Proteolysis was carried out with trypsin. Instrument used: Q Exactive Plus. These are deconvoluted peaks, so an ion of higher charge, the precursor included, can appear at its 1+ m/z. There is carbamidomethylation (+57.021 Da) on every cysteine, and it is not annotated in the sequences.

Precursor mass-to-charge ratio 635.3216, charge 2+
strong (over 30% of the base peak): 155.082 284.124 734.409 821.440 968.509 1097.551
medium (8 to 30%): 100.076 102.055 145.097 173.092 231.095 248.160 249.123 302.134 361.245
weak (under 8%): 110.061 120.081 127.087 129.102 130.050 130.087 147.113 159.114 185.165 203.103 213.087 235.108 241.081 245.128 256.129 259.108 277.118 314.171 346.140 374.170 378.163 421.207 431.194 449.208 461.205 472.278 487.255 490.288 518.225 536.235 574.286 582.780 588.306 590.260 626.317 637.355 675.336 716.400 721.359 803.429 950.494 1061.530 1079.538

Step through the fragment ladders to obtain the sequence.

Given a precursor m/z of 635.3216 and a charge of 2+, the neutral mass equals 1268.629 Da.

y-ion series, C-terminus onward, starting at 19.018 (water plus a proton):
y1 147.113: +128.095 = K
y2 248.160: +101.047 = T
y3 361.245: +113.085 = L/I
y4 490.288: +129.043 = E
y5 637.355: +147.067 = F
y6 734.409: +97.054 = P
y7 821.440: +87.031 = S
y8 968.509: +147.069 = F
y9 1097.551: +129.042 = E
Delta (MH+ - last y): 172.08 = a gap (could be A + T, in either order)

b series, reading in from the N-terminus, initial value a proton (1.007):
b2 173.092: +172.085 = a gap (could be A + T, in either order)
b3 302.134: +129.042 = E
b5 536.235: +234.101 = a gap (could be A + Y, or F + S, or H + P, in either order)

So far the sequence reads [172.085 Da]EFSPFELTK, with masses in place of the unread parts. L = Leu or Ile.

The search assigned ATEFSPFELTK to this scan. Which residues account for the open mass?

Gap 172.085 -> AT (172.085)
Whole peptide: calculated 1268.629 Da, measured 1268.629.

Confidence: firm, 99%
Ion assignments:
734.41: y6
821.44: y7
968.51: y8
284.12: b3-H2O
1097.55: y9
155.08: b2-H2O
145.10: a2
173.09: b2
102.06: imm E
302.13: b3
361.25: y3
249.12: internal EF-CO
248.16: y2
1079.54: y9-H2O
120.08: imm F
374.17: internal PFE
487.26: internal PFEL
147.11: y1
637.36: y5
277.12: internal EF
129.10: y1-H2O
490.29: y4
461.21: internal EFSP
803.43: y7-H2O
235.11: internal FS
518.23: b5-H2O
259.11: internal EF-H2O
245.13: internal PF
588.31: internal PFELT
950.49: y8-H2O
130.09: y1-NH3
626.32: prec-H2O^2
536.24: b5
431.19: b4-H2O
716.40: y6-H2O
378.16: internal TEF
472.28: y4-H2O